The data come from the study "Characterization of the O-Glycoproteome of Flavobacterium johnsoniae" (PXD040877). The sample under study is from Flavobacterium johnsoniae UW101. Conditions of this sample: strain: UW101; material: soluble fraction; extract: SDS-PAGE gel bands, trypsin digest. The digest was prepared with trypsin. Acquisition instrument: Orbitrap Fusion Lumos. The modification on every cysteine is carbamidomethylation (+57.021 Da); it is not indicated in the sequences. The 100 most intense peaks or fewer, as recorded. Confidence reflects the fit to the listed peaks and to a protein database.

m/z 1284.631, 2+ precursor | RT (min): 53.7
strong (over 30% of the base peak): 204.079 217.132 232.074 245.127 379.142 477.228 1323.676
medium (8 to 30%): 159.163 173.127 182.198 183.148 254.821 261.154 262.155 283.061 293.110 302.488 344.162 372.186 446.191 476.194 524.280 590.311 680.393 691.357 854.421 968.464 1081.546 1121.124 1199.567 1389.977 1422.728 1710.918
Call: CAFPFPIQNAVELLNYTISENK (confidence 0.99)
Calculated monoisotopic mass: 2567.2730 Da | Intensity explained: 71% | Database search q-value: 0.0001 | Species: Flavobacterium johnsoniae | Precursor neutral mass: 2567.247 Da | Residues whose order the peaks leave open: C1-A2, F5-A10, E12-L13, S19-E20, N21-K22
Peak assignments: 204.079 [a2] | 217.132 [int FP-CO] | 232.074 [b2] | 245.127 [int FP] | 261.154 [y2] | 372.186 [y3-H2O] | 379.142 [b3] | 476.194 [b4] | 477.228 [y4] | 524.280 [int PIQNA] | 590.311 [y5] | 691.357 [y6] | 854.421 [y7] | 968.464 [y8] | 1081.546 [y9] | 1323.676 [y11] | 1422.728 [y12]